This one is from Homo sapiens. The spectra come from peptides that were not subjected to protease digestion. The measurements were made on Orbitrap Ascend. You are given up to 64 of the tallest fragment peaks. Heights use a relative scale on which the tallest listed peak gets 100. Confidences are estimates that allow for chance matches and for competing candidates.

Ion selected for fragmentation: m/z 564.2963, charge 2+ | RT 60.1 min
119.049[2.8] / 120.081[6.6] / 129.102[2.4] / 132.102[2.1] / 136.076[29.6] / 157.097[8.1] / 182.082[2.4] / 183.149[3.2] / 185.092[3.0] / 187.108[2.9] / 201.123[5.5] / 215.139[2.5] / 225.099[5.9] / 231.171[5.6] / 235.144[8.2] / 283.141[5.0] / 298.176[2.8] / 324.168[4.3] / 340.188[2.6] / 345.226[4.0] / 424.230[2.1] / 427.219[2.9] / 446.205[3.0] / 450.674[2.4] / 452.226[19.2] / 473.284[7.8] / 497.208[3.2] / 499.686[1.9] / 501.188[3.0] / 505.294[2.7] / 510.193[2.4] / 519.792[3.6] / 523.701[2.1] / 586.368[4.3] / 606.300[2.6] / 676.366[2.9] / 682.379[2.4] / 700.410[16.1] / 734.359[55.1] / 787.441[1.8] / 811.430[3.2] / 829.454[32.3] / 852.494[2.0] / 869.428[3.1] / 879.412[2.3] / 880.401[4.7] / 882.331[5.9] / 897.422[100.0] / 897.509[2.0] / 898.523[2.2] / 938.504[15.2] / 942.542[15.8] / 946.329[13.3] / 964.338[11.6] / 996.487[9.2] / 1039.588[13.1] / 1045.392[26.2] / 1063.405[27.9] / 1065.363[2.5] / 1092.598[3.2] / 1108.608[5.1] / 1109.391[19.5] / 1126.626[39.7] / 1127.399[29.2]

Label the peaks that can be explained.
132.102 = y1; 136.076 = imm. Y; 225.099 = b2; 231.171 = y2; 283.141 = internal-QPG; 324.168 = b3; 424.230 = a4; 446.205 = internal-PGQY; 452.226 = b4; 606.300 = b6; 676.366 = y6; 734.359 = b7; 869.428 = a8; 879.412 = b8-18; 880.401 = b8-17; 897.422 = b8; 996.487 = b9

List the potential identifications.
SHVQPGQYVL (99%)
Further peaks fit a co-eluting peptide: SPIENIQRVA/2 at m/z 563.82, with 185.092 = b2; 298.176 = b3; 345.226 = y3; 427.219 = b4; 473.284 = y4; 586.368 = y5; 700.410 = y6; 829.454 = y7; 938.504 = b8; 942.542 = y8; 1039.588 = y9